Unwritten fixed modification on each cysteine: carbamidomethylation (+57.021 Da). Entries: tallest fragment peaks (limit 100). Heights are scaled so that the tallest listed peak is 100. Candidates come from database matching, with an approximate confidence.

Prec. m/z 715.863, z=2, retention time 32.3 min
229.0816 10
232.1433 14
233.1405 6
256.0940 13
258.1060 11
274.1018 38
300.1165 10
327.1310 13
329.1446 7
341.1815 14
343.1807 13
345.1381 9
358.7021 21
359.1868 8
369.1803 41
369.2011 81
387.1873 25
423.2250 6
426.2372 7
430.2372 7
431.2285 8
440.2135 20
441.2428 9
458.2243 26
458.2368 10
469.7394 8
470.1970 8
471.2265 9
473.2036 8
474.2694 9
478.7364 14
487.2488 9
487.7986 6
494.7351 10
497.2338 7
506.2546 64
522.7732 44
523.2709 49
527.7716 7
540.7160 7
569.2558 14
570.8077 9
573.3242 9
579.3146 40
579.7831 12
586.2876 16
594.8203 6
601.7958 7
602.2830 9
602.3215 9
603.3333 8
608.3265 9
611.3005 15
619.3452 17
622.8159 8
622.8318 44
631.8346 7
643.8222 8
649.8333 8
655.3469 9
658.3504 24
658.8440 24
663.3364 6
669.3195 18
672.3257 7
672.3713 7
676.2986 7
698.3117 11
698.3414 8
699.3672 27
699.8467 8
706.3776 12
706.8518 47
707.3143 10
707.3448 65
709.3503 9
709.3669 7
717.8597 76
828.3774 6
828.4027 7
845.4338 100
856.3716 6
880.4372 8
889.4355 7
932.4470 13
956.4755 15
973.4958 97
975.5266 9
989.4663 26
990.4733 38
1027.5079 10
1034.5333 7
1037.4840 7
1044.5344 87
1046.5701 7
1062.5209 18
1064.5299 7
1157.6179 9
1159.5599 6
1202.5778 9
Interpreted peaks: 232.1433 [y2 +GR] | 369.2011 [y3 +H] | 506.2546 [y4 +H] | 619.3452 [y5 +I] | 358.7021 [y6++ +P] | 845.4338 [y7 +E] | 423.2250 [y7++] | 973.4958 [y8 +Q] | 487.2488 [y8++] | 1044.5344 [y9 +A] | 522.7732 [y9++] | 1157.6179 [y10 +I] | 579.3146 [y10++] | 622.8318 [y11++ +S] | 658.3504 [y12++ +A] | 274.1018 [b3 +DAS] | 387.1873 [b4 +I] | 458.2243 [b5 +A] | 586.2876 [b6 +Q] | 1062.5209 [b10] | 602.3215 [y5-NH3] | 699.3672 [y6-NH3] | 828.4027 [y7-NH3] | 956.4755 [y8-NH3] | 478.7364 [y8-NH3++] | 1027.5079 [y9-NH3] | 570.8077 [y10-NH3++] | 649.8333 [y12-NH3++] | 256.0940 [b3-H2O] | 369.1803 [b4-H2O] | 440.2135 [b5-H2O] | 569.2558 [b6-NH3] | 698.3117 [b7-NH3] | 1034.5333 [a10] | 706.8518 [parent-H2O++] | 707.3448 [parent-NH3++] | 329.1446 [int AQE] | 523.2709 [y9++ isotope]
Hits:
  DASIAQEPIHHGR (prob. 0.99)
Chemical formula: C60H95N21O20
Intensity explained: 63%
Bonds covered: 11 of 12
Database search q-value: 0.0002
Termini: one end was not made by the enzyme
Stretches of unproven order: G12-R13

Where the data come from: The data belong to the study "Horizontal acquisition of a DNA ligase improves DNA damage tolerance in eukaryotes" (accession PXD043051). The sample is from Adineta vaga. The sample: material: whole animal soluble protein extract. Proteins were subjected to digestion with trypsin. Data were collected on timsTOF Pro.